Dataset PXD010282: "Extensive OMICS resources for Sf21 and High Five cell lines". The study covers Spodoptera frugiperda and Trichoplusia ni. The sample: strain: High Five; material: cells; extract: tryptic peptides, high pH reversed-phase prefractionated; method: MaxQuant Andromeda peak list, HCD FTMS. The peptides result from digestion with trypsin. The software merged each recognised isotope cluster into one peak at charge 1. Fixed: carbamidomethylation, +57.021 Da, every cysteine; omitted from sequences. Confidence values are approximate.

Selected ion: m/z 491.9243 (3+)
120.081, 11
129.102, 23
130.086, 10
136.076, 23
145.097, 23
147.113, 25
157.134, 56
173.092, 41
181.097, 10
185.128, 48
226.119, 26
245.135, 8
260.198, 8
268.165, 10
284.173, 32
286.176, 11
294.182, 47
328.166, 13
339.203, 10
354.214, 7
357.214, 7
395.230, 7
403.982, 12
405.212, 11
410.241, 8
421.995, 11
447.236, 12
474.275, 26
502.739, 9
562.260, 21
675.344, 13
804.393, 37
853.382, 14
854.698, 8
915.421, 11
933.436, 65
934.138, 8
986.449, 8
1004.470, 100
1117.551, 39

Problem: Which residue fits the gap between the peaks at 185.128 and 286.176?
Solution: With a residue mass of 101.048, threonine (T) matches the gap of 101.048.

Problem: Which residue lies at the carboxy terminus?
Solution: Lysine, i.e. K.

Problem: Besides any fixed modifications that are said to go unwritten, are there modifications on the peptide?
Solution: Negative.

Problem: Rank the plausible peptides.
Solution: LATALAEELDYHK
Match confidence: 0.99
Alternative assignments: none

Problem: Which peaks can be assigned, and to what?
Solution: 129.102 [y1-H2O], 130.086 [y1-NH3], 136.076 [Imm-Y], 145.097 [int(AT-CO)], 147.113 [y1], 157.134 [a2], 173.092 [int(AT)], 185.128 [b2], 268.165 [b3-H2O], 284.173 [y2], 286.176 [b3], 339.203 [b4-H2O], 357.214 [b4], 447.236 [y3], 502.739 [y8^2], 562.260 [y4], 675.344 [y5], 804.393 [y6], 915.421 [y7-H2O], 933.436 [y7], 986.449 [y8-H2O], 1004.470 [y8], 1117.551 [y9]

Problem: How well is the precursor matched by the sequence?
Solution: The m/z calculates to 491.9243, so the error is 0.0 ppm.

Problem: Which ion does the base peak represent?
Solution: The signal at m/z 1004.470 is annotated y8: the last 8 residues (AEELDYHK), charge 1+.